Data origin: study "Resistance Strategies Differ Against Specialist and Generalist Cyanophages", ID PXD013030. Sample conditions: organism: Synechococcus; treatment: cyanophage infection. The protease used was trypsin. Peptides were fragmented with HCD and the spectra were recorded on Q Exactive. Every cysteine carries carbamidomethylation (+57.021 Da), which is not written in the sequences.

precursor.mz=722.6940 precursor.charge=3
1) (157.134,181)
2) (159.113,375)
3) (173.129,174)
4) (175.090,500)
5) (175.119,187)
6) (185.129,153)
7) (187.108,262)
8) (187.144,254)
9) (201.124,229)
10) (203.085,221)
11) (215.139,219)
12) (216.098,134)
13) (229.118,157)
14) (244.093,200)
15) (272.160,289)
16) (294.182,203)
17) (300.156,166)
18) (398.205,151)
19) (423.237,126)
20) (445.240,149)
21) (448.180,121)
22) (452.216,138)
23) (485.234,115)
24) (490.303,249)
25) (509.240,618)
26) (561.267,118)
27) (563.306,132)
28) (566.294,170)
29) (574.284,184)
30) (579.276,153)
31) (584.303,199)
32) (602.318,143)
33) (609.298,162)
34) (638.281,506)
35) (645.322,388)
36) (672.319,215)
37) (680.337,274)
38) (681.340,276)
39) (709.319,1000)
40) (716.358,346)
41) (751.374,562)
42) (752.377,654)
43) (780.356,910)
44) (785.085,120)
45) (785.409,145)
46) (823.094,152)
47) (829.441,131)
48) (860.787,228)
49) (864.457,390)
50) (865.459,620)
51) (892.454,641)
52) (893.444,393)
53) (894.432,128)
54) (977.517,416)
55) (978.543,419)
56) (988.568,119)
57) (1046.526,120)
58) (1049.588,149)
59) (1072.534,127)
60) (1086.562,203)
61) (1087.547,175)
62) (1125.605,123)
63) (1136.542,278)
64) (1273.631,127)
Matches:
* SVSQTVLDSLGGELAAEGGM[Oxidation]TK, high
Elemental formula: C89H152N24O36S | Theoretical neutral mass: 2165.0522 Da | Error: +3.7 ppm | Share of listed intensity explained: 38% | Backbone bonds with an ion: 8 of 21 | Observed mass: 2165.060 Da
Peak identities:
y7	709.32
y8	780.36
y5	509.24
y6	638.28
y9	893.44
y7-CH4SO	645.32
a2	159.11
y8-CH4SO	716.36
b2	187.11
GGE internal	244.09
b6-H2O	584.30
y6-CH4SO	574.28
GEL internal	300.16
y5-CH4SO	445.24
b6	602.32
y4	452.22
y9-CH4SO	829.44
b13	1273.63
y12-CH4SO	1072.53
b5-H2O	485.23
Further peaks fit a co-eluting peptide: SGYSALIAAADTFR/2 at m/z 721.87, with y1 175.12, y3 423.24, b6 579.28, y5 609.30, y6 680.34, y7 751.37, y8 864.46